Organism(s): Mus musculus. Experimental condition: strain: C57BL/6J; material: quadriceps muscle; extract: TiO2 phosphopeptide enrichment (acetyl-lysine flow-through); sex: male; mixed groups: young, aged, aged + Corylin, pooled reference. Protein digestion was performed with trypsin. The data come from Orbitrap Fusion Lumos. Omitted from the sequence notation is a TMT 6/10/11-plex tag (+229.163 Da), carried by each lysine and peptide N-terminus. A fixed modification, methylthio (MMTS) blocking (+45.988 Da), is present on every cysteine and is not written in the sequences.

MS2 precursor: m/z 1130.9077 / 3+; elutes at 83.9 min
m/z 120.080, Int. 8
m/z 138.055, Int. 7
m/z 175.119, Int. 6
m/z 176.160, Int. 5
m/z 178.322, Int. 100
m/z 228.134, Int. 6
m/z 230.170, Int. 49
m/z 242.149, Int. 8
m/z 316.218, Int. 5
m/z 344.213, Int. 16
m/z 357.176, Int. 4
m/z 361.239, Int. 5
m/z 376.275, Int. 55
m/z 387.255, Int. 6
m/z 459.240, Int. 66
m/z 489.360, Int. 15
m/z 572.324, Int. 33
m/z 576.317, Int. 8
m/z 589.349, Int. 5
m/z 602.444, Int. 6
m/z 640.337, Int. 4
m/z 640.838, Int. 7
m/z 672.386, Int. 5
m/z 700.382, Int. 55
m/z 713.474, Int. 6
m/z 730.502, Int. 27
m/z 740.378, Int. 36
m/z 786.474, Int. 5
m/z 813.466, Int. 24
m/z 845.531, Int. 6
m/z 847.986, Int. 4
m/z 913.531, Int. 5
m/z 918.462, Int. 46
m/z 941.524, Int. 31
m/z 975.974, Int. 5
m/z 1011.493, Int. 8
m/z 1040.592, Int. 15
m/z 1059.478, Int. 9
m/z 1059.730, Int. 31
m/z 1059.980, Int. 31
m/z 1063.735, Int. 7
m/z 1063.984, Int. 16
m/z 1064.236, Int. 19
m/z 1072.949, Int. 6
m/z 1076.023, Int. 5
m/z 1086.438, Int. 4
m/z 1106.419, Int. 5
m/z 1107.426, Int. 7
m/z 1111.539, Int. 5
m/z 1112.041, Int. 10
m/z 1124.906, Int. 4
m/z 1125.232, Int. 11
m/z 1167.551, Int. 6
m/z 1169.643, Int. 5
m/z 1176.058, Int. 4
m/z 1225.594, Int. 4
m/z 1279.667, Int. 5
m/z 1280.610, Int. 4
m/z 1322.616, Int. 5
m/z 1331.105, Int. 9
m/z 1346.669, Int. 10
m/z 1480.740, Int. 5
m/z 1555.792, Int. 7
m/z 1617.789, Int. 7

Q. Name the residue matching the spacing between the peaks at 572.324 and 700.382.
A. For a gap of 128.058, the match is glutamine (Q), with residue mass 128.059.

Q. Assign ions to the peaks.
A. 376.275 y1+, 489.360 y2+, 602.444 y3+, 730.502 y4+, 845.531 y5+, 1279.667 y8+, 640.337 y8++, 740.378 y10++, 918.462 y14++, 975.974 y15++, 1011.493 y16++, 1076.023 y17++, 1111.539 y18++, 1176.058 y19++, 1225.594 y20++, 344.213 b1+, 459.240 b2+, 572.324 b3+, 700.382 b4+, 813.466 b5+, 941.524 b6+, 1040.592 b7+, 1169.643 b8+, 1555.792 b12+, 1331.105 b22++, 713.474 y4-NH3+, 1167.551 y19-NH3++, 1280.610 y21-H2O++, 316.218 a1+, 672.386 a4+, 913.531 a6+, 1124.906 p-H2O+++, 1125.232 p-NH3+++, 228.134 QV internal, 242.149 LQ internal, 357.176 DLQ internal, 230.170 cleaved tag, 1112.041 y18++ 13C

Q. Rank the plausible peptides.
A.
* NDLQLQVQ[Deamidated]AEADGLADAEERCDQLIK - secure

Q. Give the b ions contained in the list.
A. b1, b2, b3, b4, b5, b6, b7, b8, b12 and b22.

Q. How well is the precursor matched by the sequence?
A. A theoretical m/z of 1130.9022 puts the error at +4.8 ppm.